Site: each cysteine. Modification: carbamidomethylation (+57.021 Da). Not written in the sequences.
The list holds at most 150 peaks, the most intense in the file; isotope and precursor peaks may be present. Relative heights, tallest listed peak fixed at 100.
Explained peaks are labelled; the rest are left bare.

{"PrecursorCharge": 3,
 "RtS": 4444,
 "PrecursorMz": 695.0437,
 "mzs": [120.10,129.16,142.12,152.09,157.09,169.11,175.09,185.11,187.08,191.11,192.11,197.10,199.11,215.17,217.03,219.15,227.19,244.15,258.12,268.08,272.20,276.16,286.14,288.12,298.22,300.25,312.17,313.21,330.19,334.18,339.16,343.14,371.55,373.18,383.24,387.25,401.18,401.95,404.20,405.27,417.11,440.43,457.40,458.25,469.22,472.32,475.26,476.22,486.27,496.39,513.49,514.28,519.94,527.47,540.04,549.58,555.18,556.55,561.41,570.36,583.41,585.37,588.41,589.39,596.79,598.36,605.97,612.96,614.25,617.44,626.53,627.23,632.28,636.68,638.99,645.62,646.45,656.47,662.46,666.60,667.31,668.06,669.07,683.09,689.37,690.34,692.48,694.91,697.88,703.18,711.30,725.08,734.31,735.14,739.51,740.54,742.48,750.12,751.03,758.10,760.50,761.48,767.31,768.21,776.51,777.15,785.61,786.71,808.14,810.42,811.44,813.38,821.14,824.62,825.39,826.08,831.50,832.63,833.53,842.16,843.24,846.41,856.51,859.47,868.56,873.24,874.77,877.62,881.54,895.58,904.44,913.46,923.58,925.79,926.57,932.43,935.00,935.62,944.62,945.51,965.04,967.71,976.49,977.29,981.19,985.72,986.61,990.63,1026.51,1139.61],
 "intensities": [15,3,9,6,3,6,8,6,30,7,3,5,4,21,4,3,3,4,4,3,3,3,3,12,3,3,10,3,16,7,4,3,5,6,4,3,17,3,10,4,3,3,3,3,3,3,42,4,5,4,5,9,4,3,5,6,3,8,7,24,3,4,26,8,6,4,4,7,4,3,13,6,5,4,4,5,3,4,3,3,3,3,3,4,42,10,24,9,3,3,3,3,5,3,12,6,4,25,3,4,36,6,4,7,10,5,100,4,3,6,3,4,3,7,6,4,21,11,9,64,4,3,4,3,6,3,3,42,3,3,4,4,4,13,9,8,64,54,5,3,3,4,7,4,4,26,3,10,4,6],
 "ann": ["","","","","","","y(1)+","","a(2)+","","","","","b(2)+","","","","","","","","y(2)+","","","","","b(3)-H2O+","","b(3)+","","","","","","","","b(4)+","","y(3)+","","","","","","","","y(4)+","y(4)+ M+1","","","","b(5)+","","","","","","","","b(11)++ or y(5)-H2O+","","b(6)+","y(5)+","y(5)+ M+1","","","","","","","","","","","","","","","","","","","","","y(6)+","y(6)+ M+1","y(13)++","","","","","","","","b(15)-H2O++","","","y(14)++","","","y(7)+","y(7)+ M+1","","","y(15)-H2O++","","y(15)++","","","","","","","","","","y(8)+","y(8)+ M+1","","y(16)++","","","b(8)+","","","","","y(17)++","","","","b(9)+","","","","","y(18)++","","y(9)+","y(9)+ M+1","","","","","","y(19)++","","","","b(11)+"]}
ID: LTDALADRGPEIAATLAQTR - 99%
Chemical formula: C88H151N27O31
Calculated monoisotopic mass: 2082.1069 Da
Explained intensity: 56%
Cleavages seen: 18 of 19
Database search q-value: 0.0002

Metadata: The study covers Rhizobium sp. Leaf68 and Sphingomonas sp. Leaf257. The peptides come from proteins digested with trypsin. Which instrument and fragmentation? Orbitrap Fusion and HCD. MS2 resolution: low (0.5 m/z tolerance).